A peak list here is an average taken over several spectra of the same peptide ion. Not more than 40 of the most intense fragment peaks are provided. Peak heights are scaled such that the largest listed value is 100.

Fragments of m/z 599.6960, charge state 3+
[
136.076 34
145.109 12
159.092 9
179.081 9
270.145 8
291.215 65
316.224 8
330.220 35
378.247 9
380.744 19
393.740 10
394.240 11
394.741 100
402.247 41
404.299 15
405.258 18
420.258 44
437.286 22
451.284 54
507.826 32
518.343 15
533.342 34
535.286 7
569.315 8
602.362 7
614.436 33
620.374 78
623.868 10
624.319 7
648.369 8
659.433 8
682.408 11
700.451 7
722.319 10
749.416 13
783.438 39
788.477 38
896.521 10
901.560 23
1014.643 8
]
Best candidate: [iTRAQ4plex]-K[iTRAQ4plex]LEEILYSIEK[iTRAQ4plex]
Estimated probability: 0.99
Mods: an iTRAQ 4-plex tag on the N-terminus, an iTRAQ 4-plex tag on K1 and an iTRAQ 4-plex tag on K11
Chemical formula: C75[13C]9H141N16[15N]3O23
Theoretical neutral mass: 1796.0661 Da
Share of listed intensity explained: 72%
Interpreted peaks:
136.076	imm. Y
145.109	whole tag
291.215	y1
330.220	b3 2+
394.741	b4 2+
402.247	y2-H2O
420.258	y2
451.284	b5 2+
507.826	b6 2+
533.342	y3
602.362	y4-H2O
620.374	y4
623.868	b8-H2O 2+
659.433	b3
783.438	y5
788.477	b4
896.521	y6
901.560	b5
1014.643	b6

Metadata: The sample was obtained from Plasmodium falciparum. How were the ions fragmented? By HCD.